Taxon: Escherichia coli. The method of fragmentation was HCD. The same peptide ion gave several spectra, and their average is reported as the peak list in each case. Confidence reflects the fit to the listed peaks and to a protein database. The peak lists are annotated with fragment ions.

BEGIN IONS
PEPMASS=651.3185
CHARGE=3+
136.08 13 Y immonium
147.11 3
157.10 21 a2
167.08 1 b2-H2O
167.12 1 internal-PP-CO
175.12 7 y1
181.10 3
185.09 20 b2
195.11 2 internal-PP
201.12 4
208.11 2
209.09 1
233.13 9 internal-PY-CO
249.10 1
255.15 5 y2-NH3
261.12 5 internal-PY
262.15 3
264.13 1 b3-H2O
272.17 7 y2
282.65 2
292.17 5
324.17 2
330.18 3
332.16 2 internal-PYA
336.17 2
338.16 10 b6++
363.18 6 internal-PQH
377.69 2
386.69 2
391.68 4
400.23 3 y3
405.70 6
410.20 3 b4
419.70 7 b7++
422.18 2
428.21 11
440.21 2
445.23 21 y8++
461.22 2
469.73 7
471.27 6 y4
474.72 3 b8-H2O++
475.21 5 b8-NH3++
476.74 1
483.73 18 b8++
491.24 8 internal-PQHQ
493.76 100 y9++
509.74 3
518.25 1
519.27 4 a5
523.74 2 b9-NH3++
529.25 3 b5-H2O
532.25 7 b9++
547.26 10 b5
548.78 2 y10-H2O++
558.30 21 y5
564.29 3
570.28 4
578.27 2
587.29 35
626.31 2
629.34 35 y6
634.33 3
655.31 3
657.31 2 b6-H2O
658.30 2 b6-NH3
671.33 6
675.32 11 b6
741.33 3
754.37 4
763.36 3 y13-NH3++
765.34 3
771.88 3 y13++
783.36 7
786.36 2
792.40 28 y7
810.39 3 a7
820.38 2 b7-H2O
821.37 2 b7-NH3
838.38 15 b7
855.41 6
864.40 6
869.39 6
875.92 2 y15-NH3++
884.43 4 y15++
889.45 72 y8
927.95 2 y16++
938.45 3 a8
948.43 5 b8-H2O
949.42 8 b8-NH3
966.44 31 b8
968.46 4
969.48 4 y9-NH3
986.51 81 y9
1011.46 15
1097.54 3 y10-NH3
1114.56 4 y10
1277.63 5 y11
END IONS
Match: PSPQHQYQPPYASAQPR
Est. probability: 99%
Formula: C87H126N26O26
Share of listed intensity explained: 78%
Bond coverage: 15 of 16
Residues the ladder does not order: P3-Q4